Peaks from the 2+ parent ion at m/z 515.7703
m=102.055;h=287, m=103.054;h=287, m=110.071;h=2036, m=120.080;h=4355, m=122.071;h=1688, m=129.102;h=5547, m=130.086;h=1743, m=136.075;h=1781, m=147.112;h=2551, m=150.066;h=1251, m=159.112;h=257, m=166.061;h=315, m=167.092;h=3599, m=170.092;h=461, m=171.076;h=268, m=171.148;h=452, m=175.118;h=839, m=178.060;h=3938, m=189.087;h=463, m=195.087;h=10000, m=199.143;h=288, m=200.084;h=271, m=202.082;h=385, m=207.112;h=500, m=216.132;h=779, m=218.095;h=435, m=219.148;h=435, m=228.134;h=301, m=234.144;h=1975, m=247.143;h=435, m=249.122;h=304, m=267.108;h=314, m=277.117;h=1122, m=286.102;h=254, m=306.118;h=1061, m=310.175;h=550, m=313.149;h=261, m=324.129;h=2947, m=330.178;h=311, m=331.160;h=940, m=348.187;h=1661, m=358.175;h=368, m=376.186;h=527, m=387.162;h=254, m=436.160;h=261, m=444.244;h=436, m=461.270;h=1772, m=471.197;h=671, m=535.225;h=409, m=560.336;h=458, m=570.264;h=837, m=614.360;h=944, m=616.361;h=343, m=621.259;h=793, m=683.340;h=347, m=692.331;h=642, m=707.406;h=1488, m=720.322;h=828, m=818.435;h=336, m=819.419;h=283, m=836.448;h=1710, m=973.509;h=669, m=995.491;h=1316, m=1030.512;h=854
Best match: GHEFVLNSK
Confidence in the match: 99%
Calculated mass: 1029.5243 Da
Mass error: +1.7 ppm
Intensity explained: 71%
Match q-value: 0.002
Source protein: sterol 14alpha-demethylase (DASC09_039940, A0AAV5QPJ8)
Residues the ladder does not order: none
Explained peaks: 102.055 Imm-E | 110.071 Imm-H | 120.080 Imm-F | 129.102 y1-H2O | 130.086 y1-NH3 | 147.112 y1 | 167.092 a2 | 195.087 b2 | 202.082 internal NS | 216.132 y2-H2O | 219.148 internal FV-CO | 228.134 internal LN | 234.144 y2 | 247.143 internal FV | 249.122 internal EF-CO | 267.108 internal HE | 277.117 internal EF | 306.118 b3-H2O | 324.129 b3 | 330.178 y3-H2O | 331.160 y3-NH3 | 348.187 y3 | 358.175 internal EFV-H2O | 376.186 internal EFV | 444.244 y4-NH3 | 461.270 y4 | 471.197 b4 | 560.336 y5 | 570.264 b5 | 707.406 y6 | 818.435 y7-H2O | 819.419 y7-NH3 | 836.448 y7 | 973.509 y8

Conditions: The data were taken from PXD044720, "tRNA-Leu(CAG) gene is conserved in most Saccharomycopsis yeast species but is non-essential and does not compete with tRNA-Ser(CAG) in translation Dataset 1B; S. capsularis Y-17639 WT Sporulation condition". The analysed material came from Saccharomycopsis capsularis. Cells from YM agar (25 °C, 24 days) lysed and digested with LysC/trypsin using Preomics iST kit, with or without iST fractionation; C18 nanoLC, 60 or 180 min gradient, Q Exactive DDA top-12 HCD. Conditions of this sample: strain: Y-17639; genotype: wild type; material: cells; medium: YM agar; time: 24 days; condition: sporulation. The proteins underwent trypsin digestion. The mass spectrometer was Q Exactive. Fragment m/z values are singly charged equivalents where a charge could be assigned, and as recorded otherwise.